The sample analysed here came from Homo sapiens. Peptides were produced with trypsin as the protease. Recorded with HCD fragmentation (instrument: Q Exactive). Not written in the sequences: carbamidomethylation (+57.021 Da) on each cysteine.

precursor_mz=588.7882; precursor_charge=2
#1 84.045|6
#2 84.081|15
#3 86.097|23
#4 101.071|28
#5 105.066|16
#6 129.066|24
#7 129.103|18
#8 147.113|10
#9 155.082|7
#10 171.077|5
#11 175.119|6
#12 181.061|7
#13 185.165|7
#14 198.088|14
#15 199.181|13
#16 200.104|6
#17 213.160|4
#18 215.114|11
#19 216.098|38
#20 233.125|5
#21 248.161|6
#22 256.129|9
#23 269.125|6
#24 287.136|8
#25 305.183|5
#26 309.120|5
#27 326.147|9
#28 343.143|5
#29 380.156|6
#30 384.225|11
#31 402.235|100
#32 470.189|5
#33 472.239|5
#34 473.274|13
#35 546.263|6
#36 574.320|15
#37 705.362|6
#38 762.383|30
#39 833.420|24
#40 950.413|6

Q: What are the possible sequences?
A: GASQAGMTAPGTK 0.99

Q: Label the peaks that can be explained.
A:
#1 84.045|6 [immonium Q-NH3]
#2 84.081|15 [immonium K-NH3]
#3 86.097|23 [n/a]
#4 101.071|28 [a2]
#5 105.066|16 [n/a]
#6 129.066|24 [b2]
#7 129.103|18 [y1-H2O]
#8 147.113|10 [y1]
#9 155.082|7 [int(PG)]
#10 171.077|5 [n/a]
#11 175.119|6 [n/a]
#12 181.061|7 [n/a]
#13 185.165|7 [n/a]
#14 198.088|14 [b3-H2O]
#15 199.181|13 [n/a]
#16 200.104|6 [int(QA)]
#17 213.160|4 [n/a]
#18 215.114|11 [n/a]
#19 216.098|38 [b3]
#20 233.125|5 [n/a]
#21 248.161|6 [y2]
#22 256.129|9 [int(PGT)]
#23 269.125|6 [int(ASQ-H2O)]
#24 287.136|8 [int(ASQ)]
#25 305.183|5 [y3]
#26 309.120|5 [n/a]
#27 326.147|9 [b4-H2O]
#28 343.143|5 [n/a]
#29 380.156|6 [n/a]
#30 384.225|11 [y4-H2O]
#31 402.235|100 [y4]
#32 470.189|5 [n/a]
#33 472.239|5 [y10-H2O²⁺]
#34 473.274|13 [y5]
#35 546.263|6 [n/a]
#36 574.320|15 [y6]
#37 705.362|6 [y7]
#38 762.383|30 [y8]
#39 833.420|24 [y9]
#40 950.413|6 [n/a]